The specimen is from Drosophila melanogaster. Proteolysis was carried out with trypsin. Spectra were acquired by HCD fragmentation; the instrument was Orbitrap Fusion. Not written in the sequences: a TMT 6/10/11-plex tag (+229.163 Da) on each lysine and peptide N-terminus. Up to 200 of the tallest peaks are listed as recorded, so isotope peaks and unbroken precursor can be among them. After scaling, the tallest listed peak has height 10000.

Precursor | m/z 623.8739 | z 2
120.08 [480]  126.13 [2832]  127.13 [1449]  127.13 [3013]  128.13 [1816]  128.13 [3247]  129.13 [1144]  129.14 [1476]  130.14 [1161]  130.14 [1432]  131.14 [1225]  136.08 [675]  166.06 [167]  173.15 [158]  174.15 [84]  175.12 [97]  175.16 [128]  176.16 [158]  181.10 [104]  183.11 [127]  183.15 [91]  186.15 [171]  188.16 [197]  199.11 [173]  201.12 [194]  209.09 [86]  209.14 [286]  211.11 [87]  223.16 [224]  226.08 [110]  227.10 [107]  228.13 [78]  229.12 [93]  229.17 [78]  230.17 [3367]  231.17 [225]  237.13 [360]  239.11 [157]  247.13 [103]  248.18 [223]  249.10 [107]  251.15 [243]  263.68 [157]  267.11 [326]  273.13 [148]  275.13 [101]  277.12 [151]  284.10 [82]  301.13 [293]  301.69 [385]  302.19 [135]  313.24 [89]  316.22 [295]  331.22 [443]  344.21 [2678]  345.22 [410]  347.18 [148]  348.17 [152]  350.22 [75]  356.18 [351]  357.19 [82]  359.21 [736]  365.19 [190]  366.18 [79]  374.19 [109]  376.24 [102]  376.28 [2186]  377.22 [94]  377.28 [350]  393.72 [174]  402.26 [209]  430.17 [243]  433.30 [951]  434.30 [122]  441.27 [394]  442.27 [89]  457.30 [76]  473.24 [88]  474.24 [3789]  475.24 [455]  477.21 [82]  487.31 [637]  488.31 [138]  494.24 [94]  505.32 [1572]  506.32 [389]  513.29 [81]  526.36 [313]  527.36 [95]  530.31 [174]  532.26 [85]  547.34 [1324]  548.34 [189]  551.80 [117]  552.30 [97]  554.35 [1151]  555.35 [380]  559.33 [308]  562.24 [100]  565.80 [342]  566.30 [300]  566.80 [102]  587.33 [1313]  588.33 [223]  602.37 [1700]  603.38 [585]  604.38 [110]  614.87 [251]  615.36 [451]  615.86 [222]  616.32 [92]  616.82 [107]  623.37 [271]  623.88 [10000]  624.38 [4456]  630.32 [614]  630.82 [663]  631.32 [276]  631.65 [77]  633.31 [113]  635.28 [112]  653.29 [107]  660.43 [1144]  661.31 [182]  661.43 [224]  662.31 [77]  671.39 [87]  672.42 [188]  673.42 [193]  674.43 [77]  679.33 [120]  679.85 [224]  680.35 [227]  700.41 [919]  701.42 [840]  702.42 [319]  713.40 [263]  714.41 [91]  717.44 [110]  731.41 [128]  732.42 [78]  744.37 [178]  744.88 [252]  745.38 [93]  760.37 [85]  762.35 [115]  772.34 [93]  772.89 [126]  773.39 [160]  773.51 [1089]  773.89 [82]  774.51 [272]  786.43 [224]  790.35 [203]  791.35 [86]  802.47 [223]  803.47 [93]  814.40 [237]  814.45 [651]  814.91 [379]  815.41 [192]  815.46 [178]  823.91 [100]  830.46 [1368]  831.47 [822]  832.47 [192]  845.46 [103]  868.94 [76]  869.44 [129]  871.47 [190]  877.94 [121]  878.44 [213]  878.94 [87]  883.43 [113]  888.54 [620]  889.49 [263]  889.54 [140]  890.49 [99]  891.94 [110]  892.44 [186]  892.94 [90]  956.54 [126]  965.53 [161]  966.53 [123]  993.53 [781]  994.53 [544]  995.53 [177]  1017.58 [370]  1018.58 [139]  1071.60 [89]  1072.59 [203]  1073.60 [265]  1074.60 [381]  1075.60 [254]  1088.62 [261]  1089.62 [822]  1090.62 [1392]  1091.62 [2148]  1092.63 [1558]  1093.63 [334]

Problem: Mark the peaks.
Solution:
y1 376.28
y2 433.30
y3 547.34
y4 660.43
y5 773.51
y6 888.54
b1 359.21
b2 474.24
b3 587.33
b4 700.41
b5 814.45
b6 871.47
y3-17 530.31
a1 331.22
a3 559.33
a4 672.42
p-18(2+) 614.87
p-17(2+) 615.36
p(2+) 623.88
whole tag 230.17
tag reporter 126.13
tag reporter 127.13
tag reporter 127.13
tag reporter 128.13
tag reporter 128.13
tag reporter 129.13
tag reporter 129.14
tag reporter 130.14
tag reporter 130.14
tag reporter 131.14
whole tag M+1 231.17
y1 M+1 377.28
y2 M+1 434.30
b2 M+1 475.24
y3 M+1 548.34
b3 M+1 588.33
p-17(2+) M+1 615.86
p(2+) M+1 624.38
y4 M+1 661.43
b4 M+1 701.42
b4 M+2 702.42
y5 M+1 774.51
b5 M+1 815.46
y6 M+1 889.54

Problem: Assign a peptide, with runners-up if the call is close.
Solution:
- EDILNGK (high, 99%)

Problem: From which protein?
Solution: Phosphotransferase (Hex-A, Q9W330), residues 534 to 540.

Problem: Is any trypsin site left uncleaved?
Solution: There are none.

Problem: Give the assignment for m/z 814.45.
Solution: m/z 814.45 is labelled b5, which refers to the first 5 residues (EDILN), charge 1+.